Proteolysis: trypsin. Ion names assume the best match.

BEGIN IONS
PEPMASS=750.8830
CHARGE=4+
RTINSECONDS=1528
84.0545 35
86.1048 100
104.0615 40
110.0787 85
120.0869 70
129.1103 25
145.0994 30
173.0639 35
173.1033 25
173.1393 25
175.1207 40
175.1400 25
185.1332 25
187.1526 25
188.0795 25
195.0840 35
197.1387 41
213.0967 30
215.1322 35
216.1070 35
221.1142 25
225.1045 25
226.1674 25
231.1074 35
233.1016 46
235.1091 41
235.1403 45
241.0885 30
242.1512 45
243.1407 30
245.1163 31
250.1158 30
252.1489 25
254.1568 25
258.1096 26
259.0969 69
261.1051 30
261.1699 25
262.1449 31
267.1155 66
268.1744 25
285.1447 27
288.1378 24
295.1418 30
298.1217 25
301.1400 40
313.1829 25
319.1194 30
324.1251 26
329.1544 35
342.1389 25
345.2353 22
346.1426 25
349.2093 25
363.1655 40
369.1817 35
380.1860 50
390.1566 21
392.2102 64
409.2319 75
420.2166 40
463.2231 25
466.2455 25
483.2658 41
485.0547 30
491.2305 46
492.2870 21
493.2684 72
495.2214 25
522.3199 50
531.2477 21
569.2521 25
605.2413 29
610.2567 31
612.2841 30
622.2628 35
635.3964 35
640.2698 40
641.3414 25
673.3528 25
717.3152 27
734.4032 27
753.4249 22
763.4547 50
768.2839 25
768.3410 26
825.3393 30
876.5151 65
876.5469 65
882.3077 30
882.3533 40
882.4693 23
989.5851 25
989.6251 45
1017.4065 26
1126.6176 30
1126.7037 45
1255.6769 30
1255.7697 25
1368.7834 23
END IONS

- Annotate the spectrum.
  m/z 175.1207: y1 +R
m/z 409.2319: y3 +PH
m/z 522.3199: y4 +L
m/z 635.3964: y5 +I
m/z 763.4547: y6 +Q
m/z 876.5469: y7 +L
m/z 989.6251: y8 +I
m/z 1126.7037: y9 +H
m/z 1255.7697: y10 +E
m/z 1368.7834: y11 +I
m/z 640.2698: b5
m/z 768.2839: b6 +Q
m/z 882.3533: b7 +N
m/z 295.1418: y2-NH3
m/z 392.2102: y3-NH3
m/z 622.2628: b5-H2O
m/z 233.1016: a2
m/z 363.1655: internal SQF
m/z 491.2305: internal QSQF
m/z 492.2870: internal HILQ

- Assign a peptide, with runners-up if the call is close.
  - MEQNHQNLQSQFFIEHILQILPHR: confident

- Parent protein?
  3-hydroxyacyl-[acyl-carrier-protein] dehydratase FabZ (fabZ, A0A0J8JTU1, Helicobacter pylori), residues 1 to 24.

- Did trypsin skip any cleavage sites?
  No, none.

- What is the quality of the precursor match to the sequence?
  A theoretical m/z of 750.8870 puts the error at -5.3 ppm.